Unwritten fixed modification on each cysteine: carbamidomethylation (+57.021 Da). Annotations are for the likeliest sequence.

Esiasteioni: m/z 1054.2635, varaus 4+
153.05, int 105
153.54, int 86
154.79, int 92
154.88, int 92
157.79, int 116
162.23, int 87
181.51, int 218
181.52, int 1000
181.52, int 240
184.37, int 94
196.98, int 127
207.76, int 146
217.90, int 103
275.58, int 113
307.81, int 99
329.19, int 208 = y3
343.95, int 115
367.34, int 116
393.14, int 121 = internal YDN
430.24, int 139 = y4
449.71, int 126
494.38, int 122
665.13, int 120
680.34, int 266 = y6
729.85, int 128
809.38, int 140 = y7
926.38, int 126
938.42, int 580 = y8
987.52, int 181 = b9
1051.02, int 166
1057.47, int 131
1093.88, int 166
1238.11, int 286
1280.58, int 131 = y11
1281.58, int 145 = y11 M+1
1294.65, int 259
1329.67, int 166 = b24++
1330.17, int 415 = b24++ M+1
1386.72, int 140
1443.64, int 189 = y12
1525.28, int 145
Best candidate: LRFEEALAGPDEEVMSTLEKLDLAIYDNIEESYTGPR (confidence 90%)
Mods: none
Precursor error: -3.9 ppm
Explained intensity: 36%
Cleavages seen: 9 of 36
Protein match: Serine/threonine-protein phosphatase 5 (CHLRE_07g326800v5, A8IHM8)
Organism: Chlamydomonas reinhardtii
Measured neutral mass: 4213.025 Da

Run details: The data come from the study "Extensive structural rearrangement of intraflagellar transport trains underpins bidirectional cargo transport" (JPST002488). The sample was taken from Chlamydomonas reinhardtii. The sample: strain: CC-4422 (dhc1b-3, mt+); genotype: dhc1b-3 temperature-sensitive dynein-2 heavy chain mutant; material: cilia; treatment: 34 °C for 10 hours, in situ DSSO cross-linking; medium: Tris-acetate-phosphate (TAP); extract: DSSO cross-linked peptides, size exclusion chromatography fraction; fraction: SEC B2. Peptides were generated by digestion with trypsin. The experiment used Orbitrap Eclipse as its mass spectrometer.